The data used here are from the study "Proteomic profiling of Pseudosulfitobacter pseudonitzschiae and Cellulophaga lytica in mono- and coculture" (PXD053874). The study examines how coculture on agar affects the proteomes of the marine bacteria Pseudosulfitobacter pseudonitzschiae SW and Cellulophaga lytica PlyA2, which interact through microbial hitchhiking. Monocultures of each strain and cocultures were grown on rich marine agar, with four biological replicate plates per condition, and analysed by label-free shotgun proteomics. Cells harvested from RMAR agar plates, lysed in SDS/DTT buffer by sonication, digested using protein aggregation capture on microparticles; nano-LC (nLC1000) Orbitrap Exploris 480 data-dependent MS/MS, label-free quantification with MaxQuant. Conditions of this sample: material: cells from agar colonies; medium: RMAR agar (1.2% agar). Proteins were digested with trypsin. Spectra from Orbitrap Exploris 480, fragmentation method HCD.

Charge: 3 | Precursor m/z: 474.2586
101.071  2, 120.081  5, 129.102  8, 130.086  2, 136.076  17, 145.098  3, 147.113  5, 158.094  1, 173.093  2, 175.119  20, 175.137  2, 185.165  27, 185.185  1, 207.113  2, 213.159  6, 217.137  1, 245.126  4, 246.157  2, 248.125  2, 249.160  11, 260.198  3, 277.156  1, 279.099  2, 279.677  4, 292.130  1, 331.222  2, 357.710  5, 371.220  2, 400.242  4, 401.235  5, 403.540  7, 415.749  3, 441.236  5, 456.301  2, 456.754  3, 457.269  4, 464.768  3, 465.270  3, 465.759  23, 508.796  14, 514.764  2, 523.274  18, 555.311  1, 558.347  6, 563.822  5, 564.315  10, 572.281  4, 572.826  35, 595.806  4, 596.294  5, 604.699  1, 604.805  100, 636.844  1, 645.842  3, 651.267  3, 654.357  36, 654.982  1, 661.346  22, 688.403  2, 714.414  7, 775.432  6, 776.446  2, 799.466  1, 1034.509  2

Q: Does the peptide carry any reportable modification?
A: No, none to report.

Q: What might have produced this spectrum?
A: VIYDEKDAVGRR (0.99)

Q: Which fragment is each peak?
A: imm(Y) at 136.076, y1-NH3 at 158.094, y1 at 175.119, a2 at 185.165, b2 at 213.159, IY-CO internal at 249.160, IY internal at 277.156, YD internal at 279.099, y5++ at 279.677, y2 at 331.222, y7++ at 401.235, y10+++ at 403.540, y11+++ at 441.236, y8-H2O++ at 456.754, y8++ at 465.759, y9-NH3++ at 514.764, y9++ at 523.274, y5 at 558.347, y10-NH3++ at 596.294, y10++ at 604.805, y11++ at 661.346